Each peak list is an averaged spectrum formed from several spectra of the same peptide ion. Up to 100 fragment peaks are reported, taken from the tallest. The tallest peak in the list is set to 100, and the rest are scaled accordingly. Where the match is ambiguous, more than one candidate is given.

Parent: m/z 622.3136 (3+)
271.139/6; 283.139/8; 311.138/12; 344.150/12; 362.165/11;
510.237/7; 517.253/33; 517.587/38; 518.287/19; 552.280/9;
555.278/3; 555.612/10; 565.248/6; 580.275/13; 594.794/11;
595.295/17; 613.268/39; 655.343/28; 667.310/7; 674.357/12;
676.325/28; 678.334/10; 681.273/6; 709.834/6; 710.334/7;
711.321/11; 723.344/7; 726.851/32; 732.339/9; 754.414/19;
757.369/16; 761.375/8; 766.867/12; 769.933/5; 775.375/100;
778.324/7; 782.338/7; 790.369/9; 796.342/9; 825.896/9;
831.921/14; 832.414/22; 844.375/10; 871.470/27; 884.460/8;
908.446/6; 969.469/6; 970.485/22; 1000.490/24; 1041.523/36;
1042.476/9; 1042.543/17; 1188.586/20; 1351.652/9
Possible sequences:
* AMLPTYFASEVHSGNLK, 0.99
Mods: none
Chemical formula: C84H129N21O25S
Theoretical neutral mass: 1863.9189 Da
Cleavages seen: 10 of 16
Stretches of unproven order: A1-M2, S9-E10, S13-K17
Peak assignments: y14^2 = 775.38, y14^3 13C = 517.59, y10 = 1041.52, y14^3 = 517.25, y13^2 = 726.85, y6 = 655.34, y12^2 = 676.33, y15^2 13C = 832.41, y9 = 970.49, y11 = 1188.59, y5 = 518.29, y7 = 754.41, y10 13C = 1042.54, y15^2 = 831.92, internal PTYFA = 580.28, internal PTY-H2O = 344.15, internal YF = 311.14, y14-NH3^2 = 766.87, internal PTY = 362.17, y11^2 = 594.79, y12 = 1351.65, internal YF-CO = 283.14, internal PTYFAS = 667.31

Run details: Sample from Zea mays. Note that fragmentation was by CID.